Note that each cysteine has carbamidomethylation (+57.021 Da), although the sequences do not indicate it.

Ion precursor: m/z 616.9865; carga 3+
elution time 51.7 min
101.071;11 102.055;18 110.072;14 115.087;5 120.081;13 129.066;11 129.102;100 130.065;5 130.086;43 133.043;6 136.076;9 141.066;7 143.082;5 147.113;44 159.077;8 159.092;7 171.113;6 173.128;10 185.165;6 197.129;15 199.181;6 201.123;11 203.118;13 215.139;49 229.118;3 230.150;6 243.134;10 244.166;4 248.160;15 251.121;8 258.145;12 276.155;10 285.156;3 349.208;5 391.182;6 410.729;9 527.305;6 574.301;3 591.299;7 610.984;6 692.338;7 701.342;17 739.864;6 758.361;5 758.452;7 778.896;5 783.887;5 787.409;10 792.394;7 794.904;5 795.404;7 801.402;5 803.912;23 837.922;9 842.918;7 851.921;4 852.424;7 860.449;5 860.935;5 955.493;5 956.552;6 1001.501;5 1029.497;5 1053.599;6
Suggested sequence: EIVERWSETRDVTTK, 0.99
PTMs: none
Monoisotopic mass: 1847.9377 Da
Explained intensity: 62%
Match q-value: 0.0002
Source protein: Coiled-coil domain-containing protein 43 (Ccdc43, Q9CR29)
Organism: Mus musculus
Observed mass: 1847.938 Da
Assignments: 102.06 is a1, 129.10 is y1-H2O, 130.09 is y1-NH3, 147.11 is y1, 159.09 is immonium W, 173.13 is int VT-CO, 201.12 is int VT, 215.14 is a2, 229.12 is int VE, 230.15 is y2-H2O, 243.13 is b2, 248.16 is y2, 349.21 is y3, 410.73 is y7++, 610.98 is p-H2O+++, 692.34 is b11-H2O++, 701.34 is b11++, 792.39 is b13-H2O++, 794.90 is y13-H2O++, 795.40 is y13-H2O++ isotope, 801.40 is b13++, 803.91 is y13++, 842.92 is b14-H2O++, 851.92 is b14++, 852.42 is b14++ isotope, 860.45 is y14++, 1001.50 is a8, 1029.50 is b8

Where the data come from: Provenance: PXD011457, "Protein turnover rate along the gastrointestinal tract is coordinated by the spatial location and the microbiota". Source species: Mus musculus. Experimental condition: fraction: SAX fraction pH 11. The peptides result from digestion with trypsin. Dissociation method: HCD.